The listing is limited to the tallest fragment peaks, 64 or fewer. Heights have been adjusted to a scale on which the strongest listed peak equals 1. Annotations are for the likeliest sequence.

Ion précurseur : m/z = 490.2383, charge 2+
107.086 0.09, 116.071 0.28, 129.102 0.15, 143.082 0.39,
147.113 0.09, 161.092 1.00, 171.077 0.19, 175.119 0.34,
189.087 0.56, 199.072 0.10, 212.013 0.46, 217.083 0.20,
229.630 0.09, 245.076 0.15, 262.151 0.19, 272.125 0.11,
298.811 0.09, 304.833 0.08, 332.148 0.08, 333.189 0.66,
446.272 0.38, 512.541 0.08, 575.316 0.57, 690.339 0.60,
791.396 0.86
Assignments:
161.092 → a2+
171.077 → b2-H2O+
175.119 → y1+
189.087 → b2+
199.072 → internal TD-H2O
217.083 → internal TD
245.076 → internal DE
262.151 → y2+
272.125 → b3-H2O+
333.189 → y3+
446.272 → y4+
575.316 → y5+
690.339 → y6+
791.396 → y7+
Candidate sequences:
#1 TSTDEIASR, near certain, 99%
Modified residues: none; Chemical formula: C38H66N12O18; Mass error: +0.2 ppm; Share of listed intensity explained: 76%; Bond coverage: 7 of 8; Taxon: Bacillus subtilis

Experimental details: Sample from Bacillus subtilis subsp. subtilis str. 168. Sample details: strain: 168. The digestion used trypsin. The peptides were measured on Q Exactive.